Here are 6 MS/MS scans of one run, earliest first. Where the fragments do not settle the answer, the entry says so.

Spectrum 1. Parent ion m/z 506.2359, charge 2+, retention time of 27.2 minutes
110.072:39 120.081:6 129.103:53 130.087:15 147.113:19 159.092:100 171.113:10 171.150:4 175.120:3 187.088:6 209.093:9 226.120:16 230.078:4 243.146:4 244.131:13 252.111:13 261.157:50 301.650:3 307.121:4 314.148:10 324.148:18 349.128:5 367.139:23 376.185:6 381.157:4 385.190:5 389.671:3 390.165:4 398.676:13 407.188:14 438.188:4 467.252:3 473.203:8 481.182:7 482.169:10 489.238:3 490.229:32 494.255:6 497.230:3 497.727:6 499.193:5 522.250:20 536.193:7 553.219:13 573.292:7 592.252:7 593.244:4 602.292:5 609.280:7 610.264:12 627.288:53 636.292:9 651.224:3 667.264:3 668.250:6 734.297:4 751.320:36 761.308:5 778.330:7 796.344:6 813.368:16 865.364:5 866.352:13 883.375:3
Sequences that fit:
  (+27.99)-GIWHNDNK | 90%
Elemental formula: C44H62N14O14 | Explained intensity: 81% | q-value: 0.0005
Labelled peaks: 110.072: Imm-H, 129.103: y1-H2O, 130.087: y1-NH3, 147.113: y1, 159.092: Imm-W, 171.113: a2, 230.078: ND internal, 243.146: y2-H2O, 244.131: y2-NH3, 252.111: HN internal, 261.157: y2, 314.148: y5²⁺, 324.148: WH internal, 367.139: HND internal, 376.185: y3, 385.190: b3, 398.676: y6-NH3²⁺, 407.188: y6²⁺, 438.188: WHN internal, 473.203: y4-NH3, 481.182: HNDN internal, 490.229: y4, 494.255: a4, 497.230: prec-H2O²⁺, 497.727: prec-NH3²⁺, 522.250: b4, 553.219: WHND internal, 609.280: y5-H2O, 610.264: y5-NH3, 627.288: y5, 636.292: b5, 734.297: b6-NH3, 751.320: b6, 796.344: y6-NH3, 813.368: y6, 865.364: b7

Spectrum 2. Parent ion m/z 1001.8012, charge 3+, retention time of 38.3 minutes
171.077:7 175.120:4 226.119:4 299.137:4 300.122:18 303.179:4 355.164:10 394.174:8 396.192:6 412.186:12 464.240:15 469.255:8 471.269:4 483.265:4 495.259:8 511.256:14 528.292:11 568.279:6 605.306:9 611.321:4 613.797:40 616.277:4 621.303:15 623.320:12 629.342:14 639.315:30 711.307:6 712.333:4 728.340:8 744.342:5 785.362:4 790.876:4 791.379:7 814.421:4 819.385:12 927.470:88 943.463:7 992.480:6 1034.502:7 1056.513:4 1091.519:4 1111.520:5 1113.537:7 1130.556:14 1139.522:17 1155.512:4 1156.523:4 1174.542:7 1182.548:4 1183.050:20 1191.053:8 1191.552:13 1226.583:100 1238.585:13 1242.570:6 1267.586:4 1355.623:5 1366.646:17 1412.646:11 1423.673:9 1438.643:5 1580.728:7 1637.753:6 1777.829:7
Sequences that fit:
  GP(+15.99)P(+15.99)GAVGAP(+15.99)GPQGFQGPAGEP(+15.99)GEP(+15.99)GQTGPAGAR | 70%
Labelled peaks: 171.077: b2, 175.120: y1, 226.119: PQ internal, 299.137: P(+15.99)GQ internal, 300.122: GEP(+15.99) internal, 303.179: y3, 355.164: P(+15.99)P(+15.99)GA internal, 394.174: b5-H2O, 396.192: P(+15.99)GPQ internal, 412.186: b5, 464.240: y10²⁺, 471.269: y5, 511.256: b6, 528.292: y6, 568.279: b7, 611.321: a8, 613.797: y13²⁺, 621.303: b8-H2O, 629.342: y7, 639.315: b8, 790.876: y17²⁺, 791.379: b10-H2O, 814.421: y9, 819.385: y18²⁺, 927.470: y10, 1034.502: b12, 1056.513: y11, 1091.519: b13, 1113.537: y12, 1174.542: y25-NH3²⁺, 1183.050: y25²⁺, 1226.583: y13, 1238.585: b14, 1355.623: y14, 1366.646: b15, 1412.646: y15, 1423.673: b16, 1580.728: y17, 1637.753: y18, 1777.829: b20

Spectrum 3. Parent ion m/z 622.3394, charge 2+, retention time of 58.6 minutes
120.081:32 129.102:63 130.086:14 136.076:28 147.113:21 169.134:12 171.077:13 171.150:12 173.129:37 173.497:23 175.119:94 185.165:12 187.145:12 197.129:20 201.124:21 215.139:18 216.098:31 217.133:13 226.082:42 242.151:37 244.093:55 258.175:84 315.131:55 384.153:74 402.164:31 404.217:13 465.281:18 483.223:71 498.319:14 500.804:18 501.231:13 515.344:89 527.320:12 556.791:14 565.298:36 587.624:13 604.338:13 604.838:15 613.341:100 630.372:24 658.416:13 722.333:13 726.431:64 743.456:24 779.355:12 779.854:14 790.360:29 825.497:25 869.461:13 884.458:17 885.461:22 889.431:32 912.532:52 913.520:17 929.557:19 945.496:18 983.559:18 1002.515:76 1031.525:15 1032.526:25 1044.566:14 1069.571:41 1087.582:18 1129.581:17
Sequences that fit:
  (+27.99)-SQASVLDAIRR | 90%
Elemental formula: C51H90N18O18 | Explained intensity: 51% | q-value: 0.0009
Labelled peaks: 175.119: y1, 216.098: a2, 226.082: b2-H2O, 244.093: b2, 315.131: b3, 384.153: b4-H2O, 402.164: b4, 465.281: y8²⁺, 483.223: b5-H2O, 498.319: y4-NH3, 500.804: y9²⁺, 501.231: b5, 515.344: y4, 613.341: prec-H2O²⁺, 630.372: y5, 726.431: y6-NH3, 743.456: y6, 825.497: y7-NH3, 912.532: y8-NH3, 929.557: y8, 983.559: y9-NH3, 1069.571: b10

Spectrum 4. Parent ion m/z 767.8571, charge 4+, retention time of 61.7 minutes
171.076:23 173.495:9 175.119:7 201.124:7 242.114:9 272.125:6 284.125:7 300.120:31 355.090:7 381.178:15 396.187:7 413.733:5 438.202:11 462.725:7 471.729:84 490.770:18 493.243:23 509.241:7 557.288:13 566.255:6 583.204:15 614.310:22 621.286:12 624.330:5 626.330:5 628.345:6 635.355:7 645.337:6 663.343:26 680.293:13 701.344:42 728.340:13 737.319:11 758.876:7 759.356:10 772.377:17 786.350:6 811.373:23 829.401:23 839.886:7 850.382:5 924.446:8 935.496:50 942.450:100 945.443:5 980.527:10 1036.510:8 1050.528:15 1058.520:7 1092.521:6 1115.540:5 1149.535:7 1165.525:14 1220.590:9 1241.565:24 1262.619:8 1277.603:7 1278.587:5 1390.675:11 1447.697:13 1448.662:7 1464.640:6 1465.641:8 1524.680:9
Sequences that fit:
  GLP(+15.99)GPPGAP(+15.99)GPQGFQGPPGEP(+15.99)GEP(+15.99)GASGPMGPR | 15%
  GLPGPP(+15.99)GAP(+15.99)GPQGFQGPPGEP(+15.99)GEP(+15.99)GASGPMGPR | 15%
The peaks do not settle the modification site.
Labelled peaks under the best match: 171.076: P(+15.99)G internal, 175.119: y1, 242.114: GAP(+15.99) internal, 284.125: PGE internal, 300.120: GEP(+15.99) internal, 381.178: PPGE internal, 396.187: P(+15.99)GPQ internal, 462.725: y10-H2O²⁺, 471.729: y10²⁺, 493.243: P(+15.99)GPPGA internal, 557.288: y5, 614.310: y6, 621.286: y13²⁺, 635.355: a8, 645.337: b8-H2O, 663.343: b8, 701.344: y7, 772.377: y8, 811.373: y17²⁺, 829.401: y9, 839.886: y18²⁺, 924.446: y10-H2O, 942.450: y10, 1058.520: b12, 1115.540: b13, 1241.565: y13, 1262.619: b14, 1390.675: b15, 1447.697: b16, 1524.680: y16

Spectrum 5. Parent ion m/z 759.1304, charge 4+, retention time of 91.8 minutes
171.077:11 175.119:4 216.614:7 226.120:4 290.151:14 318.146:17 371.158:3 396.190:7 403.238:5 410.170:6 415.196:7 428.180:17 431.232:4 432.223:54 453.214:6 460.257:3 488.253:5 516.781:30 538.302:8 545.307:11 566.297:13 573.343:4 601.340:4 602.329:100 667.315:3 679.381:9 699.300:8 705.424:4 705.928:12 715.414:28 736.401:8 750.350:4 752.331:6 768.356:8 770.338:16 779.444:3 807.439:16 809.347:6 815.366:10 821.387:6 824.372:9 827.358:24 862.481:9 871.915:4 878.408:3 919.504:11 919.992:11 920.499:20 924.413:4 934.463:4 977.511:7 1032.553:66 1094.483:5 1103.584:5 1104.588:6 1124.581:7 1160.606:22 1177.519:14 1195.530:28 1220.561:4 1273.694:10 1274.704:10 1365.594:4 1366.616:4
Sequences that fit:
  GPSGEP(+15.99)GTAGPP(+15.99)GTP(+15.99)GPQGILGAP(+15.99)GFLGLP(+15.99)GSR | 70%
Labelled peaks: 171.077: P(+15.99)G internal, 175.119: y1, 216.614: y4²⁺, 226.120: PQ internal, 318.146: P(+15.99)GF internal, 371.158: PSGE internal, 396.190: P(+15.99)GPQ internal, 410.170: b5-H2O, 415.196: y4-NH3, 428.180: b5, 431.232: P(+15.99)GFL internal, 432.223: y4, 453.214: P(+15.99)GPQG internal, 460.257: y9²⁺, 488.253: P(+15.99)GFLG internal, 516.781: y10²⁺, 545.307: y5, 566.297: P(+15.99)GPQGI internal, 601.340: P(+15.99)GFLGL internal, 602.329: y6, 699.300: b8, 715.414: y7, 752.331: b9-H2O, 770.338: b9, 809.347: b10-H2O, 827.358: b10, 862.481: y8, 919.504: y9, 919.992: y19²⁺, 920.499: y19²⁺+i, 924.413: b11, 1032.553: y10, 1094.483: b13, 1103.584: y11, 1104.588: y11+i, 1160.606: y12, 1177.519: b14-H2O, 1195.530: b14, 1273.694: y13, 1274.704: y13+i, 1365.594: b16

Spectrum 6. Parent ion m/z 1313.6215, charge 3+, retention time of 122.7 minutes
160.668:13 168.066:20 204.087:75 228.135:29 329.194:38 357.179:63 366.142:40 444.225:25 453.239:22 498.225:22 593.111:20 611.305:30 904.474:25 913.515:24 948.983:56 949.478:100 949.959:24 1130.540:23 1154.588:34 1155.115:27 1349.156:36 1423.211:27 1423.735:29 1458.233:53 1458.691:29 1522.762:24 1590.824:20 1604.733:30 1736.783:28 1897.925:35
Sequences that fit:
  LNEIDFYEAFMEEPVTIPDKPN(+0.98)SEEEIVHFVEK | 35%
Labelled peaks: 228.135: b2, 357.179: b3, 453.239: b4-NH3, 1154.588: y20²⁺, 1349.156: y23²⁺, 1897.925: y16

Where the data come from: The sample was obtained from Sus scrofa. Proteolysis was carried out with trypsin. Instrument = Orbitrap Fusion.